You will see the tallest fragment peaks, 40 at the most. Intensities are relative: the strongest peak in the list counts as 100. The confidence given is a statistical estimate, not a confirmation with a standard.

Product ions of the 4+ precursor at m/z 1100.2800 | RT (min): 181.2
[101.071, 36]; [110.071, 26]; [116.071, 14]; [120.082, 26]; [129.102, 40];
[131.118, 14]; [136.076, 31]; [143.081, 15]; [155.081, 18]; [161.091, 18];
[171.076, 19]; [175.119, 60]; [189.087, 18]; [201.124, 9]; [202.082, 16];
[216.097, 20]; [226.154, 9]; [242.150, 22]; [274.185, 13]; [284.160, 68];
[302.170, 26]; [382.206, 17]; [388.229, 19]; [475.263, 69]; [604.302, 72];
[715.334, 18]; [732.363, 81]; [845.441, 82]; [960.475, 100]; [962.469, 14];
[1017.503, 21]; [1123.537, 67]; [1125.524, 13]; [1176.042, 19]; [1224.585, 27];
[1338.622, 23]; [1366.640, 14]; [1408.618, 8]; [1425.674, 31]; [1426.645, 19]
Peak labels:
  175.12 y1 +R
  274.19 y2 +V
  388.23 y3 +N
  475.26 y4 +S
  604.30 y5 +E
  732.36 y6 +Q
  845.44 y7 +L
  960.48 y8 +D
  1123.54 y9 +Y
  1224.59 y10 +T
  1338.62 y11 +N
  1425.67 y12 +S
  189.09 b2 +ST
  302.17 b3 +L
  1125.52 b10
  1176.04 b21^2
  1366.64 b25^2
  715.33 y6-NH3
  1408.62 y12-NH3
  171.08 b2-H2O
  284.16 b3-H2O
  161.09 a2
  155.08 internal PG
  202.08 internal SN
  216.10 internal QS
  242.15 internal QL
  382.21 internal QPGV
  101.07 imm(Q)
  110.07 imm(H)
  120.08 imm(F)
  136.08 imm(Y)
Suggested sequence: STLMDTLFN[Deamidated]TKFEGEPATHTQPGVQLQSNTYDLQESNVR (uncertain); or STLMDTLFNTKFEGEPATHTQ[Deamidated]PGVQLQSNTYDLQESNVR (outside chance); or STLMDTLFNTKFEGEPATHTQPGVQLQSNTYDLQESNVR as its M+1 isotope (outside chance)
Protein match: Septin-6 (SEPTIN6, Q14141)
Position in protein: 56-94
Protein's organism: Homo sapiens
Measured neutral mass: 4397.091 Da

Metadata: The material is from Homo sapiens. Sample details: material: peripheral blood mononuclear cells; treatment: untreated control; extract: nuclear proteins; method: Q Exactive LC-MS/MS. The protease used was trypsin. Peptide fragmentation: HCD.